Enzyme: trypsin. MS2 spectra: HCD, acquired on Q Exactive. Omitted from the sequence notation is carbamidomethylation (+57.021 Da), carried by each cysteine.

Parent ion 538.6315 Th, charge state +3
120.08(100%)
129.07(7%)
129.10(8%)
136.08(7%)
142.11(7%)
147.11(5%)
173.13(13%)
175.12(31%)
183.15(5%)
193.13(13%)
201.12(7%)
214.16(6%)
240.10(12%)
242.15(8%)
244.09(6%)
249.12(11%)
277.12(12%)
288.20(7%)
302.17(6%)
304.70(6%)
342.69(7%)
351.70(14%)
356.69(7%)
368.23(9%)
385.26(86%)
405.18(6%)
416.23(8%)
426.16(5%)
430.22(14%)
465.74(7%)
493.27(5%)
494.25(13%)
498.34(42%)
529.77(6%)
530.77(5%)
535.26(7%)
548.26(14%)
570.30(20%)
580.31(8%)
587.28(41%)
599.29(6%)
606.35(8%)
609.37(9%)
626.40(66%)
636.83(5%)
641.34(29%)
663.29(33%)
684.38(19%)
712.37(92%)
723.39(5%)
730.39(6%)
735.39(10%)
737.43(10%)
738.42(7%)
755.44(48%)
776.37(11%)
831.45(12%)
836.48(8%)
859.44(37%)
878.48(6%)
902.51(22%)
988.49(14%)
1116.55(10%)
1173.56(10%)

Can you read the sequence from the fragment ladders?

Given a precursor m/z of 538.6315 and a charge of 3+, the neutral mass equals 1612.873 Da.

y ions in order from the C-terminus, measured from water plus a proton (19.018):
y1 175.12: +156.10 = R
y2 288.20: +113.08 = L/I
y3 385.26: +97.06 = P
y4 498.34: +113.08 = L/I
y5 626.40: +128.06 = Q
y6 755.44: +129.04 = E
y7 902.51: +147.07 = F
From the end of the y ladder to the whole peptide (MH+): 711.37 = an unassigned stretch

b fragments, read from the N-terminus, starting with one proton (1.007):
b? 570.30: +569.29 = an unassigned stretch
b? 641.34: +71.04 = A
b? 712.37: +71.03 = A
b? 859.44: +147.07 = F
b? 988.49: +129.05 = E
b? 1116.55: +128.06 = Q

Reading, N- to C-terminus: [gap 569.29]AAFEQLPLR (unresolved stretches are given as masses). Mass does not tell L from I, so L stands for either.

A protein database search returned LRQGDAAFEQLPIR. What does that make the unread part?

569.29 = LRQGD (calculated 569.292)
Total: 1612.869 Da calculated, 1612.873 Da from the precursor.

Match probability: 99%
Ion assignments: {"imm(F)": 120.08, "b7": 712.37, "y3": 385.26, "y5": 626.40, "y6": 755.44, "y4": 498.34, "b8": 859.44, "y1": 175.12, "b6": 641.34, "y7": 902.51, "b5": 570.30, "a7": 684.38, "b8^2": 430.22, "b9": 988.49, "y3^2": 193.13, "int FE": 277.12, "a8": 831.45, "int FE-CO": 249.12, "y6-H2O": 737.43, "b10": 1116.55, "y3-NH3": 368.23, "y5-NH3": 609.37, "int QL": 242.15, "y10^2": 580.31, "y2": 288.20, "b7^2": 356.69, "int GDA": 244.09, "int QL-CO": 214.16, "int FEQ": 405.18}